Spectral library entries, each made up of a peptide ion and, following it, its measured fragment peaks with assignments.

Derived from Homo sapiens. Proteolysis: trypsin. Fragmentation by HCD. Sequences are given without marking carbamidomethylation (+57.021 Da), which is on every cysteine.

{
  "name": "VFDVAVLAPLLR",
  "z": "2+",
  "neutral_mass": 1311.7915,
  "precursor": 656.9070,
  "msms": [[101.0715,8],[102.0554,7],[106.3683,3],[110.0717,18],[112.4781,3],[120.0811,100,"F immonium"],[122.1342,4],[129.1023,5],[130.0657,6],[130.0857,4],[133.0608,4],[136.0757,29],[137.1165,22],[140.7463,3],[143.1179,15,"internal VA-CO"],[147.1136,8],[155.0815,3],[155.1271,20],[157.1339,7,"internal LA-CO"],[158.0923,5,"y1-NH3"],[159.0917,5],[169.1339,7],[170.0596,4],[171.1124,17,"internal VA"],[173.1290,7],[175.1193,25,"y1"],[183.1495,14,"internal PL-CO"],[185.1281,18,"internal LA"],[185.1650,9,"internal VL-CO"],[187.1073,9],[195.1140,4],[197.1285,6],[199.1805,9],[201.1236,8],[205.0974,4],[211.1089,4],[211.1440,19,"internal PL"],[212.1044,4],[213.1596,5,"internal VL"],[215.1398,7],[217.1337,5],[219.1490,43,"a2"],[219.1740,17],[225.1584,5],[228.1344,4],[229.1185,9],[240.0981,7],[247.1435,25,"b2"],[263.1015,6,"internal FD"],[270.1804,9,"internal VAV"],[282.1820,4,"internal LAP"],[286.1383,15,"internal DVA"],[362.1715,85,"b3"],[385.2086,14,"internal DVAV"],[387.1002,5],[399.2498,19],[416.2151,4],[433.2042,31],[444.8725,4],[461.2417,5,"b4"],[481.3187,12,"y4-NH3"],[498.3397,41,"y4"],[503.2267,5],[507.9958,4],[532.2743,26,"b5"],[569.3786,56,"y5"],[585.3337,4],[586.3254,5],[615.2515,6],[682.4614,81,"y6"],[687.4001,5],[710.0492,4],[744.0637,6],[781.5305,68,"y7"],[852.5682,81,"y8"],[951.6495,11],[952.6307,6],[1066.6727,41,"y10"],[1181.5760,8]]
}
Confidence in the match: firm, 99%

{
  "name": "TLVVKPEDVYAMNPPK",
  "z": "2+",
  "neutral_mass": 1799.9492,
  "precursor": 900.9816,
  "msms": [[104.0530,2,"M immonium"],[129.1021,58,"y1-H2O"],[136.0754,3,"Y immonium"],[147.1124,3,"y1"],[171.1487,4,"internal VV-CO"],[183.1488,2],[187.1437,20,"a2"],[199.1437,3,"internal VV"],[201.1228,1],[213.1227,2],[213.1592,1,"internal LV"],[215.1385,66,"b2"],[226.1544,3,"y2-H2O"],[228.1701,39,"internal VK"],[244.1649,9,"y2"],[246.0898,1,"internal MN"],[269.1852,6],[296.1960,3,"b3-H2O"],[300.1912,1],[314.2065,100,"b3"],[323.2069,4,"y3-H2O"],[327.2382,4,"internal VVK"],[341.2175,68,"y3"],[342.1290,2,"internal PED"],[385.2799,8,"a4"],[393.2122,2],[395.2643,2,"b4-H2O"],[413.2749,23,"b4"],[438.2336,6,"y4-NH3"],[441.1969,2,"internal PEDV"],[455.2600,10,"y4"],[541.3704,2,"b5"],[569.2867,1],[572.8147,1,"b10++"],[573.3174,1,"b10++ M+1"],[586.3002,3,"y5"],[604.2596,2,"internal PEDVY"],[608.3333,3,"b11++"],[630.7987,5,"y11++"],[638.4221,1,"b6"],[657.3374,3,"y6"],[675.2961,2,"internal PEDVYA"],[686.3361,1,"y12-NH3++"],[694.8459,15,"y12++"],[706.3464,1],[732.3547,1],[744.3805,5,"y13++"],[793.9144,5,"y14++"],[803.3886,2],[806.3384,3],[820.4005,4,"y7"],[850.4551,1,"y15++"],[879.4678,1],[882.4915,3,"b8"],[891.9714,1,"precursor-H2O++"],[892.4700,2,"precursor-NH3++"],[903.3537,2],[919.4677,4,"y8"],[920.3792,7],[934.4313,1],[981.5591,2,"b9"],[1034.4954,2,"y9"],[1048.4746,4],[1144.6221,2,"b10"],[1147.5404,2],[1163.5391,2,"y10"],[1215.6676,2,"b11"],[1243.5647,2,"y11-NH3"],[1246.6097,1],[1260.5905,63,"y11"],[1346.7007,2,"b12"],[1388.6859,9,"y12"],[1460.7424,7,"b13"],[1487.7546,4,"y13"],[1586.8206,1,"y14"]]
}
Confidence in the match: firm, 99%

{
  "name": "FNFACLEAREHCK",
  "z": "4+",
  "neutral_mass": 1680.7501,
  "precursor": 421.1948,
  "msms": [[116.0166,11],[120.0810,100,"F immonium"],[129.1022,9,"y1-H2O"],[130.0659,5],[130.0870,4,"y1-NH3"],[133.0432,22,"C(cam) immonium"],[136.0764,3],[140.1433,8],[147.1133,6,"y1"],[157.1341,2],[172.0757,1],[175.0872,1],[191.1182,8,"internal FA-CO"],[215.0490,1],[215.1395,2,"internal LE-CO"],[217.0975,18],[219.1133,5,"internal FA"],[228.0662,1],[232.0754,4,"internal AC"],[234.1239,15,"a2"],[243.1346,1,"internal LE"],[245.0929,17,"b2-NH3"],[246.1278,7,"internal CL-CO"],[262.1187,43,"b2"],[262.1453,2],[272.1068,1],[274.1198,4,"internal CL"],[288.1342,4],[289.1346,6,"y2-H2O"],[298.0972,2,"internal HC"],[299.1036,5],[304.4778,1],[307.1433,25,"y2"],[316.1304,1],[316.6627,2],[330.6617,2],[331.1352,1],[333.1574,5,"internal NFA"],[353.1884,12],[357.1905,2,"internal EAR"],[364.1671,7],[375.7157,2],[390.1781,2],[392.1621,3,"b3-NH3"],[395.8482,1],[400.6953,23,"y6++"],[401.8518,2],[403.2236,1],[409.1872,25,"b3"],[434.7092,5],[435.2030,16],[444.2022,3,"y3"],[447.7023,2],[448.7061,4],[453.4022,1],[456.2123,16,"y7-H2O++"],[463.1998,7,"b4-NH3"],[465.2174,39,"y7++"],[480.2235,9,"b4"],[486.2295,2,"internal EARE"],[492.7312,1],[494.2459,5,"internal AREH"],[497.2520,3],[503.7465,2],[512.7573,2,"y8-H2O++"],[514.7256,2],[521.7593,43,"y8++"],[528.7228,3],[537.7271,4],[550.2468,2],[592.7656,1,"y9-H2O++"],[593.2682,7],[595.3058,2],[601.7739,31,"y9++"],[605.2817,5],[606.2709,2],[623.2890,9],[637.2944,19,"y10++"],[638.7864,2],[640.2542,2,"b5"],[642.7940,2],[672.2909,2],[708.3746,2],[715.8232,4],[736.3768,9],[783.3295,5],[784.3208,2],[800.3795,5,"y6"],[801.3455,6],[802.3792,2],[868.4056,3],[896.4124,9],[914.4160,6],[929.4289,7,"y7"],[947.7582,1],[967.4374,2],[1042.5054,2,"y8"],[1074.4341,2],[1222.8436,1],[1680.7816,2]]
}
Confidence in the match: firm, 99%